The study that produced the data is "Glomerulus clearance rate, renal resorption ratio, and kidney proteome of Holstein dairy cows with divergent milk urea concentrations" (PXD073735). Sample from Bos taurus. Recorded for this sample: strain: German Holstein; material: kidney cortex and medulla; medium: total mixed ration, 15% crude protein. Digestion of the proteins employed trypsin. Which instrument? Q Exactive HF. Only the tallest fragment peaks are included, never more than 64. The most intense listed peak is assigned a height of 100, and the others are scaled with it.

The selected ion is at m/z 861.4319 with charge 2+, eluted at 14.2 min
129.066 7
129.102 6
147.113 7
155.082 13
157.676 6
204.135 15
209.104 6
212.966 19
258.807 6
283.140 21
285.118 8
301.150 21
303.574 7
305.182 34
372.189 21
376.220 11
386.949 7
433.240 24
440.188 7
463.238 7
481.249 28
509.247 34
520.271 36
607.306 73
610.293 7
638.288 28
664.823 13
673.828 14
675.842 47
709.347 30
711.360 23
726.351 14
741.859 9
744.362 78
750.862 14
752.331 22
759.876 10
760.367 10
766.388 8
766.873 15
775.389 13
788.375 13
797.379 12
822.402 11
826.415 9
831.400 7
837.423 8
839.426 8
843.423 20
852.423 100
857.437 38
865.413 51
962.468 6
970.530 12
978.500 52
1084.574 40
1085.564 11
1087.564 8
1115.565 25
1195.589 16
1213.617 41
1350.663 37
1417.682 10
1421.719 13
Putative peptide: ATQAHENIIHSSGATGK
Assignment confidence: very high
Close rivals: none found
Formula: C71H116N24O26
Theoretical neutral mass: 1720.8493 Da
Explained intensity: 83%
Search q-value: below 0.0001
Neutral mass: 1720.849 Da
Fragment matches: 147.113 y1+, 204.135 y2+, 305.182 y3+, 376.220 y4+, 433.240 y5+, 520.271 y6+, 607.306 y7+, 744.362 y8+, 970.530 y10+, 1084.574 y11+, 1213.617 y12+, 1350.663 y13+, 675.842 y13++, 1421.719 y14+, 711.360 y14++, 775.389 y15++, 301.150 b3+, 372.189 b4+, 509.247 b5+, 638.288 b6+, 752.331 b7+, 865.413 b8+, 978.500 b9+, 1115.565 b10+, 673.828 b13++, 1417.682 b14+, 709.347 b14++, 759.876 b15++, 788.375 b16++, 129.102 y1-H2O+, 726.351 y8-H2O+, 766.388 y15-H2O++, 766.873 y15-NH3++, 155.082 b2-H2O+, 283.140 b3-H2O+, 664.823 b13-H2O++, 750.862 b15-H2O++, 481.249 a5+, 610.293 a6+, 837.423 a8+, 1087.564 a10+, 852.423 p-H2O++, 129.066 int(GA), 209.104 int(AH)